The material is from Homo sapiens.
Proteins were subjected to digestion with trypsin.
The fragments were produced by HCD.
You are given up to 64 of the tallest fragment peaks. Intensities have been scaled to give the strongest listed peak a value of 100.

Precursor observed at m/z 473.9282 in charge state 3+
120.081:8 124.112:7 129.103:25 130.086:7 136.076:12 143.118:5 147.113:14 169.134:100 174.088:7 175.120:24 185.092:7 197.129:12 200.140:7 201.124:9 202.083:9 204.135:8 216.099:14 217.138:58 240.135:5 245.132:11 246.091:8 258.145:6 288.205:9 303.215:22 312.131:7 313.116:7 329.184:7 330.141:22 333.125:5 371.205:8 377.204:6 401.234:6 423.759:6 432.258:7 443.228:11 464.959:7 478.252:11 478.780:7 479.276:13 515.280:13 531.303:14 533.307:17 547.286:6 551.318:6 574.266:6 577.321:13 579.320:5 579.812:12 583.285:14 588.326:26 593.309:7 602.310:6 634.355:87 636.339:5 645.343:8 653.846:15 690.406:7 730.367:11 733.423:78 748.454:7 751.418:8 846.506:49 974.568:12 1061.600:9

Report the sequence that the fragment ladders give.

Charge 3+ and m/z 473.9282 put the neutral mass of the precursor at 1418.763 Da.

y series, read from the C-terminus, starting from water plus a proton (19.018):
y1 175.120: +156.102 = R
y2 303.215: +128.095 = K
y3 432.258: +129.043 = E
y4 533.307: +101.049 = T
y5 634.355: +101.048 = T
y6 733.423: +99.068 = V
y7 846.506: +113.083 = L/I
y8 974.568: +128.062 = Q
y9 1061.600: +87.032 = S
Intact peptide (MH+) less the final y ion: 358.17 = a gap of unknown composition

Reading from the N-terminal end, the b series starts at a proton (1.007):
b2 245.132: +244.125 = possibly F + P, or L/I + M
b 574.266: +329.134 = a gap of unknown composition

Joining the ladders at b 245.132 and y 1061.600: 114.05 = N

Combined: [244.125 Da]NSQLVTTEKR. These steps give only the mass of each gap. L stands for leucine or isoleucine, which have the same mass.

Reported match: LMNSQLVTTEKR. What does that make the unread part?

The gap of 244.125 is LM, calculated 244.125.
The whole peptide comes to 1418.755 Da, against 1418.763 measured.

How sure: firm
Assigned peaks:
175.120  y1
303.215  y2
432.258  y3
533.307  y4
634.355  y5
733.423  y6
846.506  y7
423.759  y7^2+
974.568  y8
1061.600  y9
531.303  y9^2+
588.326  y10^2+
653.846  y11^2+
245.132  b2
574.266  b5
478.780  y8-H2O^2+
479.276  y8-NH3^2+
579.320  y10-H2O^2+
579.812  y10-NH3^2+
217.138  a2
174.088  NS-CO internal
201.124  VT internal
202.083  NS internal
216.099  SQ internal
240.135  EK-H2O internal
246.091  MN internal
258.145  EK internal
312.131  NSQ-H2O internal
329.184  SQL internal
330.141  NSQ internal
333.125  MNS internal
443.228  NSQL internal